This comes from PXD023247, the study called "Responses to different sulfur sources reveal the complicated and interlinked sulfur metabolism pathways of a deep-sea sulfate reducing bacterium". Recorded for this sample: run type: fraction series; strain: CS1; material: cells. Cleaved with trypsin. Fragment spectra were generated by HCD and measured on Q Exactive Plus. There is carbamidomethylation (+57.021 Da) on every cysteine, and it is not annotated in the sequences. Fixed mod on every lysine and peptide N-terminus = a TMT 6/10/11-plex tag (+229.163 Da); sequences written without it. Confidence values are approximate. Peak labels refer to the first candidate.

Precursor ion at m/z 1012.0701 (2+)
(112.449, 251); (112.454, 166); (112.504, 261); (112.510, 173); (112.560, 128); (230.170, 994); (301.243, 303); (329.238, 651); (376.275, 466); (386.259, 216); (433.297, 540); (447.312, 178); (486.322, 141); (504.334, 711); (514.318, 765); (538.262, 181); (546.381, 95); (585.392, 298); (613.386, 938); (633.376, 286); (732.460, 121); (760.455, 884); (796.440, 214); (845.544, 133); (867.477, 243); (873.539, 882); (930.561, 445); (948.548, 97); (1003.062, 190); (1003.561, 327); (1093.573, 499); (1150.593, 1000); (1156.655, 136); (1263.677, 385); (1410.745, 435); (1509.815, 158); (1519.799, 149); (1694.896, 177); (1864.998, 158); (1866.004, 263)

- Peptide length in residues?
  Peptide length = 15 residues.

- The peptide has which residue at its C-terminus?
  Lysine, symbol K.

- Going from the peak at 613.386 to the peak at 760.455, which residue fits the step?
  Subtraction gives 147.069, which matches the residue mass of phenylalanine (F) (147.068).

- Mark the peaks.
  1150.593 → y9+
230.170 → intact tag
613.386 → b4+
760.455 → b5+
873.539 → b6+
514.318 → b3+
504.334 → y3+
329.238 → b1+
433.297 → y2+
1093.573 → y8+
376.275 → y1+
930.561 → b7+
1410.745 → y11+
1263.677 → y10+
1003.561 → prec-NH3++
301.243 → a1+
585.392 → a4+
633.376 → y4+
867.477 → y6+
386.259 → b2+
796.440 → y5+
1003.062 → prec-H2O++
1694.896 → y14+
1509.815 → y12+
1519.799 → b12+
486.322 → a3+
1156.655 → b9+
845.544 → a6+
732.460 → a5+

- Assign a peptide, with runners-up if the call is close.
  {"VGQVFLGPEAYEAGK": "99%"}

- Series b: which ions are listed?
  b1, b2, b3, b4, b5, b6, b7, b9 and b12.

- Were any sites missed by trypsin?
  None.

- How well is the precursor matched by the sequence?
  With a calculated m/z of 1012.0669, the error comes to +3.2 ppm.